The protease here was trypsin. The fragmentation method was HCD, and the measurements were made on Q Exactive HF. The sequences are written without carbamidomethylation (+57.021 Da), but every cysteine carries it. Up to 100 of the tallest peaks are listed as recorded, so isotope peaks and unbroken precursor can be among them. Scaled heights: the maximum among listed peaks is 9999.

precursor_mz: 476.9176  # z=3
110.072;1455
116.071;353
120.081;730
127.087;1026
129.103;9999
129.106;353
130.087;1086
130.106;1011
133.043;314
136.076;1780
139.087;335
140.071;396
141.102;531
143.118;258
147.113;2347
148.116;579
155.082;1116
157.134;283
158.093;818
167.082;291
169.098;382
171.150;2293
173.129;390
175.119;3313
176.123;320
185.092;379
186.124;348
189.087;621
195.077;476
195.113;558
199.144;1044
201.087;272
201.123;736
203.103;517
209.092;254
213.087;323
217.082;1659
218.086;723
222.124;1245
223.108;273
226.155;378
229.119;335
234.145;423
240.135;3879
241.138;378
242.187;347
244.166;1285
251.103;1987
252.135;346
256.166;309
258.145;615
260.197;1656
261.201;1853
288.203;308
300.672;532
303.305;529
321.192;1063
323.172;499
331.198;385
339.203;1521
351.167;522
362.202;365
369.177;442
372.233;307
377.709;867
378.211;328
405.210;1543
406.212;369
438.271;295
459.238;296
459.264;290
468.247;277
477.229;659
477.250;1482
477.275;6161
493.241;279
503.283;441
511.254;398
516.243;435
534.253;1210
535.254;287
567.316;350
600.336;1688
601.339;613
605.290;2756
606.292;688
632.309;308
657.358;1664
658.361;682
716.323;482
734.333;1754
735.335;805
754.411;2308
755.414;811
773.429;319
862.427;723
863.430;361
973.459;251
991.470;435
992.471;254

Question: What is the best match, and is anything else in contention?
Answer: (-17.03)-QKVVEKEAETER
Match confidence: very high
Close rivals: n/a

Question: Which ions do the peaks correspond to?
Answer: 240.14 b2, 175.12 y1, 605.29 y5, 734.33 y6, 405.21 y3, 339.20 b3, 222.12 b2-H2O, 534.25 y4, 321.19 b3-H2O, 158.09 y1-NH3, 735.34 y6 13C, 862.43 y7, 606.29 y5 13C, 716.32 y6-H2O, 516.24 y4-H2O, 991.47 y8, 241.14 b2 13C, 406.21 y3 13C, 863.43 y7 13C, 567.32 b5, 176.12 y1 13C, 438.27 b4, 535.25 y4 13C, 223.11 b2-NH3, 992.47 y8 13C, 973.46 y8-H2O

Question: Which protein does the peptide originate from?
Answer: Erlin-1 (Erlin1, Q91X78), residues 202 to 213 (other genes whose proteins hold it: 1).

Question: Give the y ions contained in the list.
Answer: y1, y3, y4, y5, y6, y7 and y8.

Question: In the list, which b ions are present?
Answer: b2, b3, b4 and b5.

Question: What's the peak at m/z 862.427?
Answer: m/z 862.427, ion y7, the last 7 residues (KEAETER), charge 1+.